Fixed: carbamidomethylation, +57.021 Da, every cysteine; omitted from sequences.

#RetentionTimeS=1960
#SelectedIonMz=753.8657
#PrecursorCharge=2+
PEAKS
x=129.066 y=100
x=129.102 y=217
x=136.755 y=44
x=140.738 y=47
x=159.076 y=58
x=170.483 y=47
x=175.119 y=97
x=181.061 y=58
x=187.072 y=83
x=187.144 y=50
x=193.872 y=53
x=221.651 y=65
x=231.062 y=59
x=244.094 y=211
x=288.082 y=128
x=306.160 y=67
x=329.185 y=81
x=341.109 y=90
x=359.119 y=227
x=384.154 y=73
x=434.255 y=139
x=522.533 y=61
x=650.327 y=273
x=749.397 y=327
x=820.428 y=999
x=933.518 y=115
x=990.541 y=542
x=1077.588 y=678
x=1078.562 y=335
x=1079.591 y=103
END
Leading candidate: AGDDASGLAVSEKMR, confident
Modifications: none; Formula: C60H103N19O24S; Monoisotopic mass: 1505.7144 Da; Error: +1.6 ppm; Cleavages seen: 12 of 14; Neutral mass: 1505.717 Da; Order not fixed by the main ion series: A1-G2, S11-E12
Explained peaks: b2 129.066, internal-AS 159.076, y1 175.119, internal-DA 187.072, internal-DD 231.062, b3 244.094, internal-GDD 288.082, y2 306.160, internal-ASGL 329.185, b4-H2O 341.109, b4 359.119, y3 434.255, y5 650.327, y6 749.397, y7 820.428, y8 933.518, y9 990.541, y10 1077.588

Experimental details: Sample details: material: cell pellet. Digestion enzyme: trypsin. Analysis was carried out on Q Exactive.